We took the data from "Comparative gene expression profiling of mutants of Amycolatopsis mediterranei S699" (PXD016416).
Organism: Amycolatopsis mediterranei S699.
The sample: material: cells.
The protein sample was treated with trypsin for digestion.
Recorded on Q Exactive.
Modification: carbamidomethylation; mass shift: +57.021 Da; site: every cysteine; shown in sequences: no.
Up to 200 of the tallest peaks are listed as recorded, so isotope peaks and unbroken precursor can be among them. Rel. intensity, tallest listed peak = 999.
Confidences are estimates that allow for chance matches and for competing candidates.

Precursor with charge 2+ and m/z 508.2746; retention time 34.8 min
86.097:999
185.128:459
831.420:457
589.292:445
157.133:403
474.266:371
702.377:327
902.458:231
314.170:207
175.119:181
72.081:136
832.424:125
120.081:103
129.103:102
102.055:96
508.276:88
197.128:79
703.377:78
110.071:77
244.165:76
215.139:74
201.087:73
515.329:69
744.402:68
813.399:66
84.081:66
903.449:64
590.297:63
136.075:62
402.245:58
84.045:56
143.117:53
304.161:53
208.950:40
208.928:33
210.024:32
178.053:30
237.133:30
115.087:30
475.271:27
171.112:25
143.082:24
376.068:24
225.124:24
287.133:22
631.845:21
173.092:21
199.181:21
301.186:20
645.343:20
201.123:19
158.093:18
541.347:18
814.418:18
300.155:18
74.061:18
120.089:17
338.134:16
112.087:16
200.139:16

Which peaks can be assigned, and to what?
immonium L/I: 86.097
b2: 185.128
y7: 831.420
y5: 589.292
a2: 157.133
y4: 474.266
y6: 702.377
y8: 902.458
b3: 314.170
y1: 175.119
y7 iso1: 832.424
immonium E: 102.055
prec(2+): 508.276
y6 iso1: 703.377
AE internal: 201.087
y5 iso1: 590.297
immonium E-H2O: 84.045
GI-CO internal: 143.117
y2: 304.161
y4 iso1: 475.271
GI internal: 171.112
y2-NH3: 287.133
AE-CO internal: 173.092
y1-NH3: 158.093
GIE internal: 300.155
immonium R-NH3: 112.087

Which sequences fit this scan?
{"LAEIDGIER": "very high"}

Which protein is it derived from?
Ribosomal protein uS12 methylthiotransferase RimO (rimO, A0A9R0UBD2), residues 254 to 262.